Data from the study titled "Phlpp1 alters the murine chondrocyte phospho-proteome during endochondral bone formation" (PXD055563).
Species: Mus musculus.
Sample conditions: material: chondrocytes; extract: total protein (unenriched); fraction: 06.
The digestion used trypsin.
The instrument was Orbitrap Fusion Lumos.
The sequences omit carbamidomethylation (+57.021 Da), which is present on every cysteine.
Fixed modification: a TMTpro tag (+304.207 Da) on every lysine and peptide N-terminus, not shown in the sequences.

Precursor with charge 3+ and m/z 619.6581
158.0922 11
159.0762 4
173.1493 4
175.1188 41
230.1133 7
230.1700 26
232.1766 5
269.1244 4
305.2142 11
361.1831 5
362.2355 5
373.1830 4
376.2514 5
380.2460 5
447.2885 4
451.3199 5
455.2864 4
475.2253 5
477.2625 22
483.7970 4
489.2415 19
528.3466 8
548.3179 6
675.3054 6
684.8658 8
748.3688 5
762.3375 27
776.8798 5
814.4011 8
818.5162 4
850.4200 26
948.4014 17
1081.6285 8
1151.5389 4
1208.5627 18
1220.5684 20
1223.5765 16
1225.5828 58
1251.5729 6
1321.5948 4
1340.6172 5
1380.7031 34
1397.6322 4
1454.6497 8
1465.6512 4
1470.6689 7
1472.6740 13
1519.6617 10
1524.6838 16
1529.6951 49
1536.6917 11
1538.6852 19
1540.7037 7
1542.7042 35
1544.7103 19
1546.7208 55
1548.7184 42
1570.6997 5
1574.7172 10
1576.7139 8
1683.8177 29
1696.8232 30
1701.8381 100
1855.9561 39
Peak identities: 175.1188 = y1 +R; 361.1831 = y3 +GE; 489.2415 = y4 +Q; 675.3054 = y6 +GE; 762.3375 = y7 +S; 948.4014 = y9 +GE; 1380.7031 = y10 +K; 748.3688 = y11 2+ +D; 362.2355 = b1 +G; 477.2625 = b2 +D; 455.2864 = b3 2+ +K; 483.7970 = b4 2+ +G; 548.3179 = b5 2+ +E; 684.8658 = b8 2+ +SGE; 158.0922 = y1-NH3; 305.2142 = intact tag
Peptide call: GDKGESGEQGER (confident)
Mods: only the fixed ones
Chemical formula: C63[13C]14H127N19[15N]4O29
Calculated mass: 1855.9521 Da
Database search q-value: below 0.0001
Source protein: Collagen alpha-1(II) chain (Col2a1, P28481)
Residues: 1116-1127
Protein's organism: Mus musculus
Residues the ladder does not order: G7-E8, G10-E11